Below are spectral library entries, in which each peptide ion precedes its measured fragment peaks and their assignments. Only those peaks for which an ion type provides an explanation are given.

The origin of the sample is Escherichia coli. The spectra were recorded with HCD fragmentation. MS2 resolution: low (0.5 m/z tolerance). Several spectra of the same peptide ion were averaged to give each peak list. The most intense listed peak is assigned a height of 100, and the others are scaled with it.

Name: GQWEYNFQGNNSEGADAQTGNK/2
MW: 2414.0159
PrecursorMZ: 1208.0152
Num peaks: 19
129.15 20 y1-H2O
159.08 72 Imm-W
300.11 18 y3-H2O
318.27 54 y3
372.15 27 b3
401.22 22 y4-H2O
419.11 23 y4
501.16 28 b4
547.40 28 y5
618.36 100 y6
619.23 36 y6 isotope
664.26 39 b5
733.40 49 y7
787.40 19 y8-NH3
861.53 36 y9
1191.61 20 y12
1305.69 26 y13
1362.84 33 y14
1620.75 19 y16-NH3
ID confidence: 0.99

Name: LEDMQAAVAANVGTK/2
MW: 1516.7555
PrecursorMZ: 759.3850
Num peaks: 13
215.19 17 a2
243.15 100 b2
358.23 47 b3
404.27 18 y4
518.21 22 y5
660.40 52 y7
741.46 18 y8-H2O or b7-H2O
742.40 19 b7-NH3
750.58 21 parent-H2O²⁺
830.52 41 y9
901.58 49 y10
902.42 17 y10 isotope
1029.56 19 y11
ID confidence: 0.99